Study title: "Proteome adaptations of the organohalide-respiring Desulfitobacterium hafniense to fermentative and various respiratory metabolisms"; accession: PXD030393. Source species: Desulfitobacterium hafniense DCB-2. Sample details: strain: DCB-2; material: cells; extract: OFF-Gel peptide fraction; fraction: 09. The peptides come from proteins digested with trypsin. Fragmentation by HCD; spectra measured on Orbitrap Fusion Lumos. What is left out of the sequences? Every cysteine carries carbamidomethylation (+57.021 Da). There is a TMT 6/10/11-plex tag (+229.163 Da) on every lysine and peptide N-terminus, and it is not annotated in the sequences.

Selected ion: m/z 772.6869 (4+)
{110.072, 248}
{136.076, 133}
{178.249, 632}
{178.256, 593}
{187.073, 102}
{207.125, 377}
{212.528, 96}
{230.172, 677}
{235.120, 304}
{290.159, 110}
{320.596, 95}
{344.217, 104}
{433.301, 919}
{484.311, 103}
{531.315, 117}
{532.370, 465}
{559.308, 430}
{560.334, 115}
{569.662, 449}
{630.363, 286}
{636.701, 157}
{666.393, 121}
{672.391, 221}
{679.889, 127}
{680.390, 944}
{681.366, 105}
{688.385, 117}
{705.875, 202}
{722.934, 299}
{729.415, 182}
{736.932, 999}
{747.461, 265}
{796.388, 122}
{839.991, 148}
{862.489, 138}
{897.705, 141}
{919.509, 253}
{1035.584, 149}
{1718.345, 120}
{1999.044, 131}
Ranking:
1. NSQIGEGSKIPHLSYVGDSQVGK - 99%
Modifications: only the fixed ones
Molecular formula: C127[13C]12H226N33[15N]3O42
Share of listed intensity explained: 66%
Bonds covered: 13 of 22
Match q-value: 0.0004
Species: Desulfitobacterium hafniense
Measured neutral mass: 3086.718 Da
Annotated peaks: 110.072 immonium H; 136.076 immonium Y; 187.073 int(GE); 207.125 int(PH-CO); 230.172 cleaved tag; 235.120 int(PH); 344.217 b1+; 433.301 y2+; 531.315 a3+; 532.370 y3+; 559.308 b3+; 569.662 b12+++; 672.391 b4+; 680.390 b9++; 729.415 b5+; 736.932 b10++; 747.461 y5+; 862.489 y6+; 919.509 y7+; 1035.584 b15++